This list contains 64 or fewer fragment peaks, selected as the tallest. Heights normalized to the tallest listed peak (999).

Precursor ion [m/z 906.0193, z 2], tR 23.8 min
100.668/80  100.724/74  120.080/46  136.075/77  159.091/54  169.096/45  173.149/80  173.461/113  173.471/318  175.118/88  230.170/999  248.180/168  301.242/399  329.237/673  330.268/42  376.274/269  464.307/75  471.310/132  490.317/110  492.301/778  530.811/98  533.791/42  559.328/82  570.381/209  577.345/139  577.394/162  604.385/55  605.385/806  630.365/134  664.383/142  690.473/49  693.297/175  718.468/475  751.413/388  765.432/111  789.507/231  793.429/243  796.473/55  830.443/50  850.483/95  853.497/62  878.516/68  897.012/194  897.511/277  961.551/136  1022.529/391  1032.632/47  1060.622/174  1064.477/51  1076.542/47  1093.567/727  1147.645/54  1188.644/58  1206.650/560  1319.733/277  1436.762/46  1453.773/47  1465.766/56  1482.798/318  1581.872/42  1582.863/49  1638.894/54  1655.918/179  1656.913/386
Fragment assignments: 376.274 [y1] | 490.317 [y2] | 577.345 [y3] | 664.383 [y4] | 751.413 [y5] | 850.483 [y6] | 1022.529 [y8] | 1093.567 [y9] | 1206.650 [y10] | 1319.733 [y11] | 1482.798 [y12] | 329.237 [b1] | 492.301 [b2] | 605.385 [b3] | 718.468 [b4] | 789.507 [b5] | 961.551 [b7] | 1060.622 [b8] | 1147.645 [b9] | 1076.542 [y9-NH3] | 1188.644 [y10-H2O] | 1465.766 [y12-NH3] | 301.242 [a1] | 464.307 [a2] | 577.394 [a3] | 690.473 [a4] | 1032.632 [a8] | 897.012 [p-H2O^2+] | 897.511 [p-NH3^2+] | 136.075 [immonium Y] | 230.170 [tag ion]
Hits:
  [TMT6plex]-VYIIADGVSSSNK[TMT6plex], firm, 99%
Mods: a TMT 6/10/11-plex tag on the N-terminus and a TMT 6/10/11-plex tag on K13; Error: -0.1 ppm; Intensity explained: 73%; Bond coverage: 11 of 12; Protein's organism: Chaetomium thermophilum

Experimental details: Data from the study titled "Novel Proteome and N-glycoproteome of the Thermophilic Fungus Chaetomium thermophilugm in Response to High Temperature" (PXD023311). organism=Thermochaetoides thermophila. Experimental condition: strain: CGMCC 3.17990; material: mycelium; medium: CCM medium; time: 3 days growth; temperature: 30, 50 and 55 °C mixed in one TMT set; fraction: 13. The proteins had been digested by trypsin. Acquisition details: instrument Q Exactive Plus, fragmentation HCD.